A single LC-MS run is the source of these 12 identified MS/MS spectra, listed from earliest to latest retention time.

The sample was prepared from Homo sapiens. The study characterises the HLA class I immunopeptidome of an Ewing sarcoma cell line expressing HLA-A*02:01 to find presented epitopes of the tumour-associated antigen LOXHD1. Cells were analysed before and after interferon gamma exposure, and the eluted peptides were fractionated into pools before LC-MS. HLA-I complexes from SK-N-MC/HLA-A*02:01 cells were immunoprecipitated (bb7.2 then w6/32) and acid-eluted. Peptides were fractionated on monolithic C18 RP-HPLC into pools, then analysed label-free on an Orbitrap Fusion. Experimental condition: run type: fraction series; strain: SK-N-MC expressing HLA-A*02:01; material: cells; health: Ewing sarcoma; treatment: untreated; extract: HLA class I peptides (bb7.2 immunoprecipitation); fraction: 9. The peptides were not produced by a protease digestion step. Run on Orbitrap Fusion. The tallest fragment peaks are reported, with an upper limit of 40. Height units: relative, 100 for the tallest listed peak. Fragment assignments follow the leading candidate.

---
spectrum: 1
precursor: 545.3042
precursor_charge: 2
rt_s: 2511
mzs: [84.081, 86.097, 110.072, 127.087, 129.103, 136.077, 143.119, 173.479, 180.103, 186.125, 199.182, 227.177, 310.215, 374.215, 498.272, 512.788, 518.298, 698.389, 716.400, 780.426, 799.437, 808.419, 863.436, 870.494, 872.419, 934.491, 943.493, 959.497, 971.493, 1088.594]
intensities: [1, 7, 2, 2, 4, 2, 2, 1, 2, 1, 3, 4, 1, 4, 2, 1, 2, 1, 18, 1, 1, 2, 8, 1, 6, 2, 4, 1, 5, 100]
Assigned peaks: y(6) = 518.298, y(8) = 716.400, y(9) = 863.436, b(2) = 227.177, b(3) = 374.215, y(8)-H2O = 698.389, y(9)-CH4SO = 799.437, y(10)-NH3 = 959.497, b(3)-CH4SO = 310.215, a(2) = 199.182, int PTGGGK = 498.272, imm(K-NH3) = 84.081, imm(L/I) = 86.097
First choice: ILM[Oxidation]PTGGGKSL
Confidence in the match: fairly confident
Not ruled out: none found

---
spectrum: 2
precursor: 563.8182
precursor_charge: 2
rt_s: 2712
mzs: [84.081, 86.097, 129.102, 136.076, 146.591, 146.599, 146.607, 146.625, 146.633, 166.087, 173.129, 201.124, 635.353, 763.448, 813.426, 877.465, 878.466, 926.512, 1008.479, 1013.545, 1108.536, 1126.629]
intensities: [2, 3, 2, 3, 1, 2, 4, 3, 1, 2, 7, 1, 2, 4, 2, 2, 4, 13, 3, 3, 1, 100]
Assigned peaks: y(5) = 635.353, y(6) = 763.448, y(7) = 926.512, b(2) = 201.124, a(2) = 173.129, precursor = 1126.629, imm(K-NH3) = 84.081, imm(L/I) = 86.097, imm(Y) = 136.076
First choice: SLYKRYPSL
Confidence in the match: fairly confident
Not ruled out: ISYKNNKLF (doubtful)

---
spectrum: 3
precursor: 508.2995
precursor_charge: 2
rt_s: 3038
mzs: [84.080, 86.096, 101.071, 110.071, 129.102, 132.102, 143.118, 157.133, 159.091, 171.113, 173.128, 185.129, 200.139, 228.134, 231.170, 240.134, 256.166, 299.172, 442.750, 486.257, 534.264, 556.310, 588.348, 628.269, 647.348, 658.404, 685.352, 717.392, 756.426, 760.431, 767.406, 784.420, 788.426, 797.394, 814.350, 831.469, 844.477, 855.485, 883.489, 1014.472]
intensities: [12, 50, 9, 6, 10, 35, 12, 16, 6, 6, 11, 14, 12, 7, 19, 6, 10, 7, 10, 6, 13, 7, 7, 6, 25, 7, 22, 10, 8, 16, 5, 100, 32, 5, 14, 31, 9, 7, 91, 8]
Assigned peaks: y(5) = 534.264, y(6) = 647.348, y(7) = 760.431, y(8) = 831.469, b(2) = 185.129, b(3) = 256.166, a(2) = 157.133, imm(L/I) = 86.096, imm(Q) = 101.071
First choice: ALALLQRSSG
Confidence in the match: fairly confident
Not ruled out: none found
Probable co-eluting peptide: NLAENISRV, 2+, precursor 508.28. Ions: b(2) = 228.134, b(3) = 299.172, y(5) = 588.348, y(6) = 717.392, y(7) = 788.426

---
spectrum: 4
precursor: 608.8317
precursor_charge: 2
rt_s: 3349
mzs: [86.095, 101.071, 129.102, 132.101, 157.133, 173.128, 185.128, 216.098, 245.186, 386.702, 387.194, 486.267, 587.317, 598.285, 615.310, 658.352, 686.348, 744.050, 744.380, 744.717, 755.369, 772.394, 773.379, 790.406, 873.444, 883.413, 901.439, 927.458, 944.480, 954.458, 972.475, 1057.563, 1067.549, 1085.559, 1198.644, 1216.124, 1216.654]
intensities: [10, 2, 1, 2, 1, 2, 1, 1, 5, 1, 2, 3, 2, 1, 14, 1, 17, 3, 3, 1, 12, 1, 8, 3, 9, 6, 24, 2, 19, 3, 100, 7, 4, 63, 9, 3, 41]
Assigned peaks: y(1) = 132.101, y(2) = 245.186, b(4) = 486.267, b(5) = 615.310, b(6) = 686.348, b(7) = 773.379, b(7)²⁺ = 387.194, b(8) = 901.439, b(9) = 972.475, b(10) = 1085.559, b(5)-NH3 = 598.285, b(7)-H2O = 755.369, b(9)-H2O = 954.458, b(10)-H2O = 1067.549, a(5) = 587.317, a(6) = 658.352, a(8) = 873.444, a(9) = 944.480, a(10) = 1057.563, precursor = 1216.654, int AL-CO = 157.133, int AL = 185.128, int SQ = 216.098, imm(L/I) = 86.095, imm(Q) = 101.071
First choice: RLSEEASQALI
Confidence in the match: confident
Not ruled out: none found

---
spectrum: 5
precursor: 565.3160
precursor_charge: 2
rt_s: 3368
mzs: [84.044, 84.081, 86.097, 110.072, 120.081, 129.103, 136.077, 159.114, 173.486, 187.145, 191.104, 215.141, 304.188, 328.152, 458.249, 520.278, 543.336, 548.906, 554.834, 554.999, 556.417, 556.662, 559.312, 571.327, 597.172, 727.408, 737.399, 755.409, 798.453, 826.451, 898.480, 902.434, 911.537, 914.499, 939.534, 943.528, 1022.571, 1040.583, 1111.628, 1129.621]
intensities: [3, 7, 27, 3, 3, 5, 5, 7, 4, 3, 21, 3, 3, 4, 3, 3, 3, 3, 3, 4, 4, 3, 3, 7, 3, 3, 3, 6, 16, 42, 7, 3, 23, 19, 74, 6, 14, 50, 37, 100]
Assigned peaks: y(2) = 191.104, y(3) = 304.188, y(6) = 559.312, y(9) = 943.528, b(5) = 571.327, b(7) = 755.409, b(8) = 826.451, b(9) = 939.534, b(10) = 1040.583, b(7)-H2O = 737.399, b(10)-H2O = 1022.571, a(2) = 159.114, a(8) = 798.453, a(9) = 911.537, int LT-CO = 187.145, int LT = 215.141, imm(L/I) = 86.097
First choice: SVDRLPSALTA
Confidence in the match: confident
Not ruled out: none found

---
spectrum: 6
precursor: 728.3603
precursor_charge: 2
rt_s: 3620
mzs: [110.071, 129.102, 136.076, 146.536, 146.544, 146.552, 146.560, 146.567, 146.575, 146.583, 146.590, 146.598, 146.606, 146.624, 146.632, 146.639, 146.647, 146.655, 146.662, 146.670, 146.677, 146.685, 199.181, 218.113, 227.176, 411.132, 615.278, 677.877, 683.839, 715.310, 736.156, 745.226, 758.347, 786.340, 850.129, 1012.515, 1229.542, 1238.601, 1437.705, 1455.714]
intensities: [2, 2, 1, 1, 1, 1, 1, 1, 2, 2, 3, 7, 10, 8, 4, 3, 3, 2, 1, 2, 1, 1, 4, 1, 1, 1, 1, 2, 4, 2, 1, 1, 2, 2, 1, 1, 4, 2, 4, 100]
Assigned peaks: y(2) = 218.113, y(11) = 1229.542, y(11)²⁺ = 615.278, b(2) = 227.176, b(9) = 1012.515, b(11) = 1238.601, b(12)²⁺ = 683.839, a(2) = 199.181, precursor = 1455.714, imm(H) = 110.071, imm(Y) = 136.076
First choice: ILAGEYDHLPEQA
Confidence in the match: fairly confident
Not ruled out: none found

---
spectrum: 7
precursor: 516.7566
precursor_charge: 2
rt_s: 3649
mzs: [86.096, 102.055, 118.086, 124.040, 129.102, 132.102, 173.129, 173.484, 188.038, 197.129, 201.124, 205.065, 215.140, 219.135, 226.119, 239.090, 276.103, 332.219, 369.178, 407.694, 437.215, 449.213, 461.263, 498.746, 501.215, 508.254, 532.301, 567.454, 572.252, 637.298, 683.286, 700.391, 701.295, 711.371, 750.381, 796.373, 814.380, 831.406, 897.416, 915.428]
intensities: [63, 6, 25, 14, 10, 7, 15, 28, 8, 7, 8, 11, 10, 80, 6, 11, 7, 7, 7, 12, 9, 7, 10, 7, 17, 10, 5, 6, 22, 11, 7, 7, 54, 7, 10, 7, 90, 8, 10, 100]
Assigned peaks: y(1) = 118.086, y(2) = 219.135, y(3) = 332.219, y(4) = 461.263, y(5) = 532.301, y(7) = 700.391, b(2) = 205.065, b(3) = 276.103, b(6) = 501.215, b(7) = 572.252, b(8) = 701.295, b(9) = 814.380, b(10) = 915.428, y(2)-H2O = 201.124, b(6)-CH4SO = 437.215, b(7)-CH4SO = 508.254, b(8)-CH4SO = 637.298, b(8)-H2O = 683.286, b(9)-CH4SO = 750.381, b(9)-H2O = 796.373, b(10)-H2O = 897.416, int IT-H2O = 197.129, int IT = 215.140, int AGP = 226.119, int PAAE = 369.178, imm(L/I) = 86.096, imm(E) = 102.055
First choice: GM[Oxidation]AGPAAEITV
Confidence in the match: confident
Not ruled out: none found

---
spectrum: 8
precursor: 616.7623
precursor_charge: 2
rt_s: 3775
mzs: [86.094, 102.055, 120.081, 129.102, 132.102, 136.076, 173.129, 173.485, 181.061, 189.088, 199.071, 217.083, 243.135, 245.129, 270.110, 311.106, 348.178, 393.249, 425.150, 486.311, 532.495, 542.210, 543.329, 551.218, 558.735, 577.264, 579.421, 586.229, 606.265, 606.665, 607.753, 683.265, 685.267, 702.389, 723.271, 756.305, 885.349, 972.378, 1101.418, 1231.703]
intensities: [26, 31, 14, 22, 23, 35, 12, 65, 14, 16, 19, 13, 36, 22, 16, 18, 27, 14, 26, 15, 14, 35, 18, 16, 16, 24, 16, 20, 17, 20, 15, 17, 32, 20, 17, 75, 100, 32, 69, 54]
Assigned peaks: y(1) = 132.102, y(3) = 348.178, b(2) = 311.106, b(3) = 425.150, b(5) = 685.267, b(6) = 756.305, b(7) = 885.349, b(8) = 972.378, b(9) = 1101.418, y(2)-H2O = 243.135, precursor-H2O²⁺ = 607.753, int ES-CO = 189.088, int ES-H2O = 199.071, int ES = 217.083, imm(L/I) = 86.094, imm(E) = 102.055, imm(Y) = 136.076
First choice: YM[Oxidation]NPYAESEL
Confidence in the match: confident
Not ruled out: none found

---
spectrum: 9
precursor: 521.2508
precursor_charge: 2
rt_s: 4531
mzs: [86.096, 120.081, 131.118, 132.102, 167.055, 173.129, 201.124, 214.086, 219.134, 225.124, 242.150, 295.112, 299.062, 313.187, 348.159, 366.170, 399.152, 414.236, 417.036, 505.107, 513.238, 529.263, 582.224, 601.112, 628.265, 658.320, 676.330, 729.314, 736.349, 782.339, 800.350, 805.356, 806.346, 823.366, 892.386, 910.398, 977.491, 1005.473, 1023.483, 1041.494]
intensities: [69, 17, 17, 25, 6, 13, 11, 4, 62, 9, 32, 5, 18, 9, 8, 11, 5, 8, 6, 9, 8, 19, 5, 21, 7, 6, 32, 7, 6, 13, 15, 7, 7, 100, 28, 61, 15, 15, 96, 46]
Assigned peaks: y(1) = 132.102, y(2) = 219.134, y(3) = 366.170, y(4) = 513.238, y(5) = 628.265, y(6) = 729.314, y(7) = 800.350, b(2) = 242.150, b(3) = 313.187, b(4) = 414.236, b(5) = 529.263, b(6) = 676.330, b(7) = 823.366, b(8) = 910.398, y(2)-H2O = 201.124, y(3)-H2O = 348.159, y(7)-CH4SO = 736.349, y(7)-H2O = 782.339, b(2)-NH3 = 225.124, b(6)-H2O = 658.320, b(7)-H2O = 805.356, b(7)-NH3 = 806.346, b(8)-H2O = 892.386, precursor = 1041.494, int FM[Oxidation] = 295.112, imm(L/I) = 86.096, imm(F) = 120.081
First choice: LQATDFM[Oxidation]SL
Confidence in the match: confident
Not ruled out: none found

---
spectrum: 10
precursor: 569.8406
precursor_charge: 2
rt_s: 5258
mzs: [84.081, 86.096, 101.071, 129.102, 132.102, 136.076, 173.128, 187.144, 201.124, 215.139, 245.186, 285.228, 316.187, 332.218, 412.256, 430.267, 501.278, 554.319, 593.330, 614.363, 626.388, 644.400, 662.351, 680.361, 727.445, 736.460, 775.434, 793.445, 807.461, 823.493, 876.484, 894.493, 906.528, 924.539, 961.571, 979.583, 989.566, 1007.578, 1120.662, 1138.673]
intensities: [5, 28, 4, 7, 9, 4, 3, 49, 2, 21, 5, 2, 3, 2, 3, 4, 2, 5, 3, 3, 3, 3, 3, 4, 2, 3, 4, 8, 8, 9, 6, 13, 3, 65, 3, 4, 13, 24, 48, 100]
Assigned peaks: y(1) = 132.102, y(2) = 245.186, y(3) = 332.218, y(6) = 736.460, y(7) = 823.493, y(8) = 924.539, b(2) = 215.139, b(3) = 316.187, b(6) = 644.400, b(7) = 807.461, b(8) = 894.493, b(9) = 1007.578, y(8)-H2O = 906.528, b(6)-H2O = 626.388, b(8)-H2O = 876.484, b(9)-H2O = 989.566, a(2) = 187.144, a(9) = 979.583, precursor = 1138.673, int SL-CO = 173.128, int SL = 201.124, int LTSK = 430.267, imm(K-NH3) = 84.081, imm(L/I) = 86.096, imm(Y) = 136.076
First choice: TLTSKLYSLL
Confidence in the match: confident
Not ruled out: none found

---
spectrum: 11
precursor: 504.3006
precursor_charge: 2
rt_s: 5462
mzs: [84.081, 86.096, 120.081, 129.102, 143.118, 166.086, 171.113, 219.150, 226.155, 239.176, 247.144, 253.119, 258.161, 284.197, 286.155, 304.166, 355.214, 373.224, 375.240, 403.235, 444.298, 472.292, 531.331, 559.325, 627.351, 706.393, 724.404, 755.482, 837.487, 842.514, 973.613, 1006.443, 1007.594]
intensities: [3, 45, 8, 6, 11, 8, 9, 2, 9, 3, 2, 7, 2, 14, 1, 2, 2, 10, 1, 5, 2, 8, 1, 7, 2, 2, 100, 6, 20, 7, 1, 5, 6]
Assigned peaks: y(1) = 166.086, y(2) = 253.119, y(5) = 627.351, y(6) = 724.404, y(7) = 837.487, b(2) = 171.113, b(3) = 284.197, b(7) = 755.482, b(8) = 842.514, y(6)-H2O = 706.393, a(2) = 143.118, precursor = 1007.594, int FV-CO = 219.150, int PK = 226.155, int FV = 247.144, int PKF = 373.224, int KFV = 375.240, int PKFV = 472.292, int PKFVS = 559.325, imm(K-NH3) = 84.081, imm(L/I) = 86.096, imm(F) = 120.081
First choice: GLIPKFVSF
Confidence in the match: confident
Not ruled out: none found

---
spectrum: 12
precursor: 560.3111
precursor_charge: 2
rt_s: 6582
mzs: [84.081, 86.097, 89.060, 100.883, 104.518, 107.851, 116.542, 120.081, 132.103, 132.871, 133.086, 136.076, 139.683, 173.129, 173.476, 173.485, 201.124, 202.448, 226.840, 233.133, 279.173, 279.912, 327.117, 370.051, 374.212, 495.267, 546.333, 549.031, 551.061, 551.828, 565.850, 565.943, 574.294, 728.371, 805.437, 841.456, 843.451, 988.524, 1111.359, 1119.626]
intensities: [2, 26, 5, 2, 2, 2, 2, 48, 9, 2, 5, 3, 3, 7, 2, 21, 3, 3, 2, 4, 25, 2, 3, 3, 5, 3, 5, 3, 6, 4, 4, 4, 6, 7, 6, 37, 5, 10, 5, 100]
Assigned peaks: y(1) = 132.103, y(2) = 279.173, y(5) = 546.333, b(3) = 374.212, b(5) = 574.294, b(7) = 728.371, b(8) = 841.456, b(9) = 988.524, a(2) = 233.133, precursor = 1119.626, imm(L/I) = 86.097, imm(F) = 120.081
First choice: M[Oxidation]LLEAPGIFL
Confidence in the match: confident
Not ruled out: none found